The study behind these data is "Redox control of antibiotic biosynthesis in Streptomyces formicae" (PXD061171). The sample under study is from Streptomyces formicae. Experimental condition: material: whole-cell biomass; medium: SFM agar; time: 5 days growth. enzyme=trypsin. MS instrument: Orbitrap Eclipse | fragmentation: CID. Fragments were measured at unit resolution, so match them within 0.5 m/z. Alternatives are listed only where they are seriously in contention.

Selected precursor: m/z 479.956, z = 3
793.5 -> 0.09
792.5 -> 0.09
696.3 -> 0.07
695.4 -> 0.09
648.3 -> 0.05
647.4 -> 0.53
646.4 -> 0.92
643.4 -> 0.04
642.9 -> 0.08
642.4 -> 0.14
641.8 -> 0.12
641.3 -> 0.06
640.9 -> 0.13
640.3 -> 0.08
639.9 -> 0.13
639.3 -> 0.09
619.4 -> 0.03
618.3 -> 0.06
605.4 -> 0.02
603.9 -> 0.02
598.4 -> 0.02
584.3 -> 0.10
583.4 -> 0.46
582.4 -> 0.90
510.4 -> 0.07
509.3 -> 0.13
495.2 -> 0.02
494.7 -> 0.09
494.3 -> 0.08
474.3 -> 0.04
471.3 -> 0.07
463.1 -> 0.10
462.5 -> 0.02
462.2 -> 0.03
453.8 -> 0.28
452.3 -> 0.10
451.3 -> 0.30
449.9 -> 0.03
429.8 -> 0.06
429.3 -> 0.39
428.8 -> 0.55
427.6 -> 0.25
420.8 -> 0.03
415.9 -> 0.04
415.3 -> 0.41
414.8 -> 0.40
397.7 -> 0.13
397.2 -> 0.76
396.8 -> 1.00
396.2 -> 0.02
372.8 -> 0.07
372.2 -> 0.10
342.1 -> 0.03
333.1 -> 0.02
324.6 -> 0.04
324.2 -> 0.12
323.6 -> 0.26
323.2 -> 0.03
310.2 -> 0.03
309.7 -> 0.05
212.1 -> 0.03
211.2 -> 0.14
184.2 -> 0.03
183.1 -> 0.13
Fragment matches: {"y4 2+": 396.8, "b3": 646.4, "y2": 582.4, "b5 2+": 428.8, "y2 iso1": 583.4, "y1": 451.3, "b3 2+": 323.6, "b2": 509.3, "y1 iso1": 452.3, "b4 2+": 372.2, "y4": 792.5, "y3": 695.4, "b6 2+": 494.7, "a3": 618.3}
Peptide candidates:
- [TMTpro]-GFHPIMK[TMTpro], probability 0.98
Molecular formula: C55[13C]14H110N12[15N]4O14S; Monoisotopic mass: 1436.8459 Da; Cleavages seen: 5 of 6; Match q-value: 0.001; Organism: Streptomyces formicae; Residues the ladder does not order: G1-F2